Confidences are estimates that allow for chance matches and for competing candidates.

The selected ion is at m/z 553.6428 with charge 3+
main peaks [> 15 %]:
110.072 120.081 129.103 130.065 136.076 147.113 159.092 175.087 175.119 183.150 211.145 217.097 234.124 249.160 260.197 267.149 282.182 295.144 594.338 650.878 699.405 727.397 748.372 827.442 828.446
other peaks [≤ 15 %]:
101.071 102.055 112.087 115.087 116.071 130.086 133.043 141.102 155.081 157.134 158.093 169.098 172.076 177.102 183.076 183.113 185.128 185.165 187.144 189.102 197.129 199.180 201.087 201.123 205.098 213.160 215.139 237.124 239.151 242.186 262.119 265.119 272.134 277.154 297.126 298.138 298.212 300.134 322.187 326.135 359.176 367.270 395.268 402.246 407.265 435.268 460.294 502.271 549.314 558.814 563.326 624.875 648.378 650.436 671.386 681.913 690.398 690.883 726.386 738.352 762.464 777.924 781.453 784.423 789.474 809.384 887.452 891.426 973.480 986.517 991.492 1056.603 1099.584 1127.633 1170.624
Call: NFPLAIVRPSFQNR
Probability: 99%
Other possibilities: nothing close
Modified residues: none; Explained intensity: 43%; Bond coverage: 7 of 13; Order not fixed by the main ion series: N1-F2, V7-R8, P9-N13
Ion assignments: 175.119 -> y1, 748.372 -> y6, 502.271 -> y8^2, 558.814 -> y9^2, 594.338 -> y10^2, 650.878 -> y11^2, 699.405 -> y12^2, 262.119 -> b2, 359.176 -> b3, 158.093 -> y1-NH3, 272.134 -> y2-NH3, 887.452 -> y7-NH3, 986.517 -> y8-NH3, 1099.584 -> y9-NH3, 1170.624 -> y10-NH3, 690.398 -> y12-H2O^2, 690.883 -> y12-NH3^2, 234.124 -> a2, 282.182 -> int PLA, 298.212 -> int LAI, 395.268 -> int PLAI, 650.436 -> int PLAIVR, 101.071 -> immonium Q, 112.087 -> immonium R-NH3, 120.081 -> immonium F

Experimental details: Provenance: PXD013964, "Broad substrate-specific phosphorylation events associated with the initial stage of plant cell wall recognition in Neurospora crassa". The sample analysed here came from Neurospora crassa. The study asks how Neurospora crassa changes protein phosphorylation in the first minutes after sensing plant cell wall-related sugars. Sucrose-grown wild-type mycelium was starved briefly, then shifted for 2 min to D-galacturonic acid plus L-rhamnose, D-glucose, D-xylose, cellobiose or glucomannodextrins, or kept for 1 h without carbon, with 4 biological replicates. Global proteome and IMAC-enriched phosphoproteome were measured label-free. Conditions of this sample: strain: FGSC 2489; genotype: wild type; medium: Vogel's salts, pre-grown on 2% sucrose; treatment: D-galacturonic acid + L-rhamnose; dose: 1 mM each; time: 2 minute. For digestion, trypsin was used. MS/MS acquired on Q Exactive.